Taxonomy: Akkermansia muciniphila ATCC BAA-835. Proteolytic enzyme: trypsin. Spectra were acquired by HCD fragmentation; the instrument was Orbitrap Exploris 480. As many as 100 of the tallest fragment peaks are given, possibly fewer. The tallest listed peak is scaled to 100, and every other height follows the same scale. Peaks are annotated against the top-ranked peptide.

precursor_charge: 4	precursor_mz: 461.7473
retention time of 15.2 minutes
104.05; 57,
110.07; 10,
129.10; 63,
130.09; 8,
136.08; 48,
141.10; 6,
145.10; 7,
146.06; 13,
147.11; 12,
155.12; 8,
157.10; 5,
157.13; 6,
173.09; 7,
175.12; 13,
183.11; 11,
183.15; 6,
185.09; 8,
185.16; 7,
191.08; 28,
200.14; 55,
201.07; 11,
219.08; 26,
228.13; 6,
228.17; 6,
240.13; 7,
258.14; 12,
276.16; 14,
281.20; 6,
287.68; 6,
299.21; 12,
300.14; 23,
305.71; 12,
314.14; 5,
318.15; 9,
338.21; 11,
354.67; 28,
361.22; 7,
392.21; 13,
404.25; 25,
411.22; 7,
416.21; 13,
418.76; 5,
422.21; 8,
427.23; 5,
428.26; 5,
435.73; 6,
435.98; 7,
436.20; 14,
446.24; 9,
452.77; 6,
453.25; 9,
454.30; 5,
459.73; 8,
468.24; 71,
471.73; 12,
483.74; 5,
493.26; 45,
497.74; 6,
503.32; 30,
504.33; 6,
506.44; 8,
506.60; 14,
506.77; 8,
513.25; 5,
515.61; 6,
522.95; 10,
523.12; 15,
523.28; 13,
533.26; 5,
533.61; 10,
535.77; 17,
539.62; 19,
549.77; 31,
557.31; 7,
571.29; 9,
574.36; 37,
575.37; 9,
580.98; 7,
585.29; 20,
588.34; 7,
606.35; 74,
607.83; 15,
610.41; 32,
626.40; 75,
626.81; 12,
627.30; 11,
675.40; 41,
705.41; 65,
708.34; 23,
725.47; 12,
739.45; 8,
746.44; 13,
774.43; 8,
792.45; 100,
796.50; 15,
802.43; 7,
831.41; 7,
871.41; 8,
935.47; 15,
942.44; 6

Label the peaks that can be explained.
| m/z | ion |
|---|---|
| 468.24 | b8^2 |
| 129.10 | y1-H2O |
| 200.14 | a2 |
| 136.08 | Imm-Y |
| 675.40 | y6 |
| 574.36 | y5 |
| 549.77 | b9^2 |
| 503.32 | y4 |
| 404.25 | y3 |
| 585.29 | b10^2 |
| 539.62 | y14^3 |
| 935.47 | b8 |
| 276.16 | y2 |
| 746.44 | y7 |
| 626.81 | b11-H2O^2 |
| 147.11 | y1 |
| 258.14 | y2-H2O |
| 299.21 | AVK internal |
| 338.21 | y6^2 |
| 627.30 | b11-NH3^2 |
| 110.07 | Imm-H |
| 130.09 | y1-NH3 |
| 459.73 | b8-NH3^2 |
| 802.43 | b7-H2O |
| 228.13 | b2 |
| 287.68 | y5^2 |

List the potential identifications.
#1 NIHRLGEDYATAVKEK, 99%

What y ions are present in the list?
y1, y2, y3, y4, y5, y6, y7 and y14.

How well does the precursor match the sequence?
The calculated m/z equals 461.7470; accordingly, the error equals +0.7 ppm.

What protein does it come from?
HlyD family efflux transporter periplasmic adaptor subunit (Amuc_0694, B2UPZ6), residues 208 to 223.

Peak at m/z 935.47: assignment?
The peak at m/z 935.47 is the ion b8, which here means the first 8 residues (NIHRLGED), charge 1+.